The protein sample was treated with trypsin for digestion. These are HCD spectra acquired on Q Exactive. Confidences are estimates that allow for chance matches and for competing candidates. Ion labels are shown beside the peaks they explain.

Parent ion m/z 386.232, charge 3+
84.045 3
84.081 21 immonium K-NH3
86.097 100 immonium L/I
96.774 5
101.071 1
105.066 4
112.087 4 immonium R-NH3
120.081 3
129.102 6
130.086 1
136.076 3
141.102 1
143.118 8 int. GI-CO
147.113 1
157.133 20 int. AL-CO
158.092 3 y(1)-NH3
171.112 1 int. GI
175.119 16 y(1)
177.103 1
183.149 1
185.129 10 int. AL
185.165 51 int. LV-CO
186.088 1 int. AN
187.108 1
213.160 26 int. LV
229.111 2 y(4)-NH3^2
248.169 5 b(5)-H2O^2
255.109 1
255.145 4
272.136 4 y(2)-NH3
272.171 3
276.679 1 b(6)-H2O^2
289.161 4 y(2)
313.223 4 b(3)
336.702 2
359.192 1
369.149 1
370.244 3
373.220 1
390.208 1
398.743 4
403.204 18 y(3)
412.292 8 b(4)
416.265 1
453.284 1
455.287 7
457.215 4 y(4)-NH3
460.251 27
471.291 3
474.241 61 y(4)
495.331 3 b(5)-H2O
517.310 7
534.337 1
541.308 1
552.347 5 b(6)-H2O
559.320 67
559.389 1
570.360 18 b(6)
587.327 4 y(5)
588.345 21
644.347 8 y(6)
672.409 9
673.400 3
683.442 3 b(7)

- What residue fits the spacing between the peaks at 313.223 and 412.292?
  Here the gap is 99.069, a match for valine (V) with its residue mass of 99.068.

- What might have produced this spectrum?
  KALVTGIANNR
Match probability: 0.99
Close rivals: none

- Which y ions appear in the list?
  y1, y2, y3, y4, y5 and y6.

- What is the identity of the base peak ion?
  The ion at m/z 86.097 is immonium L/I, corresponding to the immonium ion of leucine or isoleucine.

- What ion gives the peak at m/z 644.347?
  Assignment for m/z 644.347: y(6), i.e. the last 6 residues (GIANNR), charge 1+.